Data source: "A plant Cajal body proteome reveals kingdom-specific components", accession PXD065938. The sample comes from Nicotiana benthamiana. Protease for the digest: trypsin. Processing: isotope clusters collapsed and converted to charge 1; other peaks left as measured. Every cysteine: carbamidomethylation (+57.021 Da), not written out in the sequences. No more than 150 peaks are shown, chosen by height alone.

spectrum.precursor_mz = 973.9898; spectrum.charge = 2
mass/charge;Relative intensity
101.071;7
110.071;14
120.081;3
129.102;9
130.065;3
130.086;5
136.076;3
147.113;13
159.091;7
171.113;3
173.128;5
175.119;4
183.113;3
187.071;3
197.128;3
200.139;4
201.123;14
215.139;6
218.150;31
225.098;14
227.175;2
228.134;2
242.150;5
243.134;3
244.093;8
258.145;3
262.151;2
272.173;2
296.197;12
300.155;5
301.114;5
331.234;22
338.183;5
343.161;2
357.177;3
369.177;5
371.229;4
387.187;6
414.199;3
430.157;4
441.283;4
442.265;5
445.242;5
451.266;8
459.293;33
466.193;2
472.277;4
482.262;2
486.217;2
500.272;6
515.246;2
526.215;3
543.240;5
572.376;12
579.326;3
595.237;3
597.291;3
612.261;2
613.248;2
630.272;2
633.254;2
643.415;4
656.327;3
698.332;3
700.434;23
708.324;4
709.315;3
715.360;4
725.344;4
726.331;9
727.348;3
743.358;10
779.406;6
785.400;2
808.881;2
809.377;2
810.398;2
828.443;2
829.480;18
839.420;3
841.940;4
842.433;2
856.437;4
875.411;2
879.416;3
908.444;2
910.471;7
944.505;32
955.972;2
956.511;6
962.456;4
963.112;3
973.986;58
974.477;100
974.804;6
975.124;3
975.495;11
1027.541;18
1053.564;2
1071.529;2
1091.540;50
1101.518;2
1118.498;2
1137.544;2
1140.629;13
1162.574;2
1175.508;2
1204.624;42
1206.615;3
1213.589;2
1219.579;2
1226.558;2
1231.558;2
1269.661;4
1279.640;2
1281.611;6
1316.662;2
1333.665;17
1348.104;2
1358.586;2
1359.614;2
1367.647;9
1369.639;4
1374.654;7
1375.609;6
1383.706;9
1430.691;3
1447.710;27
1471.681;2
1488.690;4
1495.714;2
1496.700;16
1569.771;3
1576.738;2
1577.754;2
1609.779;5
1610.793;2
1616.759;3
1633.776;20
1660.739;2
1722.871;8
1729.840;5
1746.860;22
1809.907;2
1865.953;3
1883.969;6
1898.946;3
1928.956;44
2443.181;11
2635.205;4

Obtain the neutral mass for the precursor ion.
First m/z − 1.00728, then × 2: 1945.965 Da.

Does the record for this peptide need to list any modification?
Yes, this peptide has oxidation on M9.

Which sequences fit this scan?
1) LSLGENELM[Oxidation]DEGAIQIAK | very high

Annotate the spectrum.
101.071 = immonium Q; 129.102 = y1-H2O; 130.086 = y1-NH3; 147.113 = y1; 171.113 = internal LG; 173.128 = a2; 183.113 = b2-H2O; 187.071 = internal GE; 200.139 = y2-H2O; 201.123 = b2; 215.139 = internal EL-CO; 218.150 = y2; 242.150 = internal IQ; 243.134 = internal EL; 244.093 = internal EN; 258.145 = internal SLG; 296.197 = b3-H2O; 300.155 = internal LGE; 301.114 = internal GEN; 331.234 = y3; 357.177 = internal NEL; 371.229 = b4; 387.187 = internal SLGE; 414.199 = internal LGEN; 430.157 = internal GENE; 441.283 = y4-H2O; 442.265 = y4-NH3; 459.293 = y4; 472.277 = a5; 482.262 = b5-H2O; 486.217 = internal ENEL; 500.272 = b5; 572.376 = y5; 597.291 = b6-NH3; 643.415 = y6; 700.434 = y7; 715.360 = y13-H2O 2+; 725.344 = b7-H2O; 726.331 = b7-NH3; 743.358 = b7; 808.881 = y15-NH3 2+; 809.377 = y15-NH3 2+ isotope; 828.443 = a8; 829.480 = y8; 839.420 = b8-NH3; 856.437 = b8; 908.444 = y17-H2O 2+; 944.505 = y9; 973.986 = parent 2+; 1027.541 = y10-CH4SO; 1091.540 = y10; 1118.498 = b10; 1140.629 = y11-CH4SO; 1204.624 = y11; 1269.661 = y12-CH4SO; 1333.665 = y12; 1358.586 = b13-NH3; 1375.609 = b13; 1383.706 = y13-CH4SO; 1430.691 = y13-NH3; 1447.710 = y13; 1488.690 = b14; 1569.771 = y15-CH4SO; 1616.759 = b15; 1633.776 = y15; 1729.840 = b16; 1746.860 = y16

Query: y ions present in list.
y1, y2, y3, y4, y5, y6, y7, y8, y9, y10, y11, y12, y13, y15 and y16.

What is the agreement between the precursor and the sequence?
Calc. m/z 973.9906, error -0.8 ppm.